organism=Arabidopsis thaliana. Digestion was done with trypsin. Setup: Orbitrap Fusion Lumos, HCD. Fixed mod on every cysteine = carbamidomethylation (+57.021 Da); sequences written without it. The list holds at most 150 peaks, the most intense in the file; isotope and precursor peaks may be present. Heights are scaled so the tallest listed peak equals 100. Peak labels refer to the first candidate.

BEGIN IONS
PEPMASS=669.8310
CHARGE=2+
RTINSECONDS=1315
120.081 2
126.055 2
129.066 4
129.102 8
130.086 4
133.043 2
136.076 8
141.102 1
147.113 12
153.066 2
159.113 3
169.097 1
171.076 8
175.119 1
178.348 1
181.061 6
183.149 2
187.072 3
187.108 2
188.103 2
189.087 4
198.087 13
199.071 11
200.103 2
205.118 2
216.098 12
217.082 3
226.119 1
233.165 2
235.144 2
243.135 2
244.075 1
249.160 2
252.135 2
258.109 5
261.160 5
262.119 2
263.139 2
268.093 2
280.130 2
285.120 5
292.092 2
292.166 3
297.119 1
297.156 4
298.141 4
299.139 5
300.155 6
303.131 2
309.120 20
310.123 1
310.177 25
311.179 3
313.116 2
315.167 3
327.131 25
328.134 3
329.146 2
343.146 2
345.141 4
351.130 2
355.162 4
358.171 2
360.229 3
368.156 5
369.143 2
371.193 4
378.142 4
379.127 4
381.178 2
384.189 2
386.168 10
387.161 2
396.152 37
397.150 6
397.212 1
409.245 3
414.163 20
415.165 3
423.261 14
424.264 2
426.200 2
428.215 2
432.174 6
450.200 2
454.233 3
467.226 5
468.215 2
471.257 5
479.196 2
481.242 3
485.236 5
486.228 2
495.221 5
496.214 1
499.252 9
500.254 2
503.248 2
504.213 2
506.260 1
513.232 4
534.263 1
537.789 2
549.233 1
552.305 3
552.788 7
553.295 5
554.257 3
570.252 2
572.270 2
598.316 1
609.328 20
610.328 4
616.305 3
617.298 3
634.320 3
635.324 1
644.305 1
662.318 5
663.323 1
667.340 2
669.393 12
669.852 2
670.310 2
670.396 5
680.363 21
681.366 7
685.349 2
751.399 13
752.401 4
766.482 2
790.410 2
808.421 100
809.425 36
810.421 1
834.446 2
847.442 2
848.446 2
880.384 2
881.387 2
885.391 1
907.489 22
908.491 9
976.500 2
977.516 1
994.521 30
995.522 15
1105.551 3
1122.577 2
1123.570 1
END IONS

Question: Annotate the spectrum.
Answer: 129.066 is internal GA; 129.102 is y1-H2O; 130.086 is y1-NH3; 136.076 is imm(Y); 147.113 is y1; 159.113 is internal SV-CO; 169.097 is internal SV-H2O; 187.072 is internal GE; 187.108 is internal SV; 188.103 is internal SQ-CO; 189.087 is a2; 198.087 is internal SQ-H2O; 199.071 is b2-H2O; 200.103 is internal GAA; 216.098 is internal SQ; 217.082 is b2; 243.135 is internal EL; 258.109 is internal AGE; 285.120 is internal SQS-H2O; 292.166 is y2-H2O; 297.156 is internal QSV-H2O; 300.155 is internal GEL; 303.131 is internal SQS; 310.177 is y2; 311.179 is y2 iso1; 315.167 is internal QSV; 327.131 is b3-H2O; 328.134 is b3-H2O iso1; 329.146 is internal AAGE; 345.141 is b3; 371.193 is internal AGEL; 414.163 is b4-H2O; 415.165 is b4-H2O iso1; 423.261 is y3; 424.264 is y3 iso1; 432.174 is b4; 513.232 is b5-H2O; 552.305 is y4; 552.788 is y11-H2O++; 553.295 is y11-H2O++ iso1; 570.252 is b6-H2O; 609.328 is y5; 610.328 is y5 iso1; 680.363 is y6; 681.366 is y6 iso1; 751.399 is y7; 752.401 is y7 iso1; 790.410 is y8-H2O; 808.421 is y8; 809.425 is y8 iso1; 810.421 is y8 iso2; 907.489 is y9; 908.491 is y9 iso1; 994.521 is y10; 995.522 is y10 iso1; 1105.551 is y11-NH3; 1122.577 is y11

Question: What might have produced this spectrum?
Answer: ESQSVGAAGELYK (firm)

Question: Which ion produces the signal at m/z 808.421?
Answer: The peak at m/z 808.421 belongs to y8, i.e. the last 8 residues (GAAGELYK), charge 1+.

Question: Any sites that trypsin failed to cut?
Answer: No missed sites.